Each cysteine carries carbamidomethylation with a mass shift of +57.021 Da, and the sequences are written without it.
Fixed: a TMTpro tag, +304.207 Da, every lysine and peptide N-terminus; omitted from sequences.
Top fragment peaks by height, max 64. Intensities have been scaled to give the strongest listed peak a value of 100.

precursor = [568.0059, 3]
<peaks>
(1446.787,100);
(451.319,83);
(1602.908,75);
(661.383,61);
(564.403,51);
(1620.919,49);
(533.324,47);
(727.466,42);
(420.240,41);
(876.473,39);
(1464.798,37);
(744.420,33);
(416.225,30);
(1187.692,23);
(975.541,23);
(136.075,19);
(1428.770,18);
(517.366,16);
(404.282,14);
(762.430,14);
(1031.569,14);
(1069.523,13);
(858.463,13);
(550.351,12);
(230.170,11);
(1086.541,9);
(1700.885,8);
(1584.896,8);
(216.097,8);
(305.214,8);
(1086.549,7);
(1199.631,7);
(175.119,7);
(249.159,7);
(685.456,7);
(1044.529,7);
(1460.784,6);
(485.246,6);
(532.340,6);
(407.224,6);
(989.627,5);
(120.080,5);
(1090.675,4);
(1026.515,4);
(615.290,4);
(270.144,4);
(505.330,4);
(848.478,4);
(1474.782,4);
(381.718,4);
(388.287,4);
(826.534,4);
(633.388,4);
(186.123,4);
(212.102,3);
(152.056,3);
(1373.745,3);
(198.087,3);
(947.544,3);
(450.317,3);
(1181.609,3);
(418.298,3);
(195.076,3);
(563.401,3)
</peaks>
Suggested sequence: DIQTNVYIK
Match confidence: 99%
Modifications: only the fixed ones; Calculated mass: 1700.9958 Da; Error: +0.0 ppm; Backbone bonds with an ion: 8 of 8; Protein: 26S proteasome non-ATPase regulatory subunit 8 (Psmd8, Q9CX56); Taxon: Mus musculus; Observed mass: 1700.996 Da; Residues whose order the peaks leave open: none
Annotation: 451.319 (y1) | 661.383 (b3) | 564.403 (y2) | 533.324 (b2) | 727.466 (y3) | 420.240 (b1) | 876.473 (b5) | 744.420 (b4-18) | 975.541 (b6) | 136.075 (immonium Y) | 762.430 (b4) | 858.463 (b5-18) | 216.097 (internal TN) | 305.214 (tag ion) | 505.330 (a2) | 848.478 (a5) | 826.534 (y4) | 633.388 (a3) | 198.087 (internal TN-18) | 947.544 (a6)

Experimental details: The sample is from Mus musculus. Recorded for this sample: material: chondrocytes; extract: phosphopeptide enriched (Fe-NTA); fraction: 07. The digest was prepared with trypsin. MS used: Orbitrap Fusion Lumos.